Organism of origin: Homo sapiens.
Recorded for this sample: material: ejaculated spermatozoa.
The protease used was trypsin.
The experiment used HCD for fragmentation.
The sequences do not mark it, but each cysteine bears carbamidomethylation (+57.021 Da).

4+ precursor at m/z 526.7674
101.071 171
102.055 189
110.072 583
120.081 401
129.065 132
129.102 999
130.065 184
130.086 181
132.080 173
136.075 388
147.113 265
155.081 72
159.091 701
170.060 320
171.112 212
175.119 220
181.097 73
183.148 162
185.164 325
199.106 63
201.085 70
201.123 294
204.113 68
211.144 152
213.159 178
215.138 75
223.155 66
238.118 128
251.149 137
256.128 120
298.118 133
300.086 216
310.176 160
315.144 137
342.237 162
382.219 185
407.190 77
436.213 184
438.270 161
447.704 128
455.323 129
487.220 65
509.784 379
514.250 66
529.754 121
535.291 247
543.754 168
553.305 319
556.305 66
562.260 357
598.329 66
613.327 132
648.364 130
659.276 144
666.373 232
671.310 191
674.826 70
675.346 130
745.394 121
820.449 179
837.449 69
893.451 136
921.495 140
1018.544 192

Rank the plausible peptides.
* WQKDYN(deam)HLPTGPLDKYK (almost certain, 99%)

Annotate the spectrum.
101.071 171 Imm-Q
102.055 189 none
110.072 583 Imm-H
120.081 401 none
129.065 132 none
129.102 999 y1-H2O
130.065 184 none
130.086 181 y1-NH3
132.080 173 none
136.075 388 Imm-Y
147.113 265 y1
155.081 72 internal-GP
159.091 701 Imm-W
170.060 320 none
171.112 212 internal-PT-CO
175.119 220 none
181.097 73 internal-PT-H2O
183.148 162 internal-LP-CO
185.164 325 none
199.106 63 internal-PT
201.085 70 none
201.123 294 none
204.113 68 none
211.144 152 internal-LP
213.159 178 none
215.138 75 none
223.155 66 internal-HL-CO
238.118 128 internal-PTG-H2O
251.149 137 internal-HL
256.128 120 internal-PTG
298.118 133 b2-NH3
300.086 216 none
310.176 160 y2
315.144 137 b2
342.237 162 none
382.219 185 y6²⁺
407.190 77 internal-KDY
436.213 184 none
438.270 161 y3
447.704 128 none
455.323 129 none
487.220 65 b7²⁺
509.784 379 y9²⁺
514.250 66 none
529.754 121 none
535.291 247 y4-H2O
543.754 168 b8²⁺
553.305 319 y4
556.305 66 none
562.260 357 none
598.329 66 none
613.327 132 none
648.364 130 y5-H2O
659.276 144 none
666.373 232 y5
671.310 191 b11²⁺
674.826 70 none
675.346 130 none
745.394 121 none
820.449 179 y7
837.449 69 none
893.451 136 none
921.495 140 y8
1018.544 192 y9